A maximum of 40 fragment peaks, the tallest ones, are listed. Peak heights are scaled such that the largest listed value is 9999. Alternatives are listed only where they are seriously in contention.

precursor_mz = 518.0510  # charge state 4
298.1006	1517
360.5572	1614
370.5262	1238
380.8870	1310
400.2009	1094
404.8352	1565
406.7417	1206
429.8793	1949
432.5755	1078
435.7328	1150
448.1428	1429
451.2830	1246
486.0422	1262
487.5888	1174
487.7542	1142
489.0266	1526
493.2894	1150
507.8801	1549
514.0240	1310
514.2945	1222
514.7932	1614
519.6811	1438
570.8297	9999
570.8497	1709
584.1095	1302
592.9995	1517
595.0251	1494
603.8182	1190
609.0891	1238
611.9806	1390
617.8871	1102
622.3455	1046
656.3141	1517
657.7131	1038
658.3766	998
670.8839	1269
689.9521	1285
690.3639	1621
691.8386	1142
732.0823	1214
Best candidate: VGHHLGKSIPADNQIKARK 0.60; anything else 0.40
Peaks accounted for:
570.83,y10++
380.89,y10+++
670.88,y12++

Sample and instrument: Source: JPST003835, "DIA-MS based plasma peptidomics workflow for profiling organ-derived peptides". Origin (species): Mus musculus. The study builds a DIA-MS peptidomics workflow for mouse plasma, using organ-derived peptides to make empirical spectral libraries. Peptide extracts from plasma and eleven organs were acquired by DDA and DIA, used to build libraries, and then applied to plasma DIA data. Experimental condition: material: liver; extract: endogenous peptide extract. Data were acquired on peptides that had not been treated with a protease. Note that the instrument was timsTOF HT.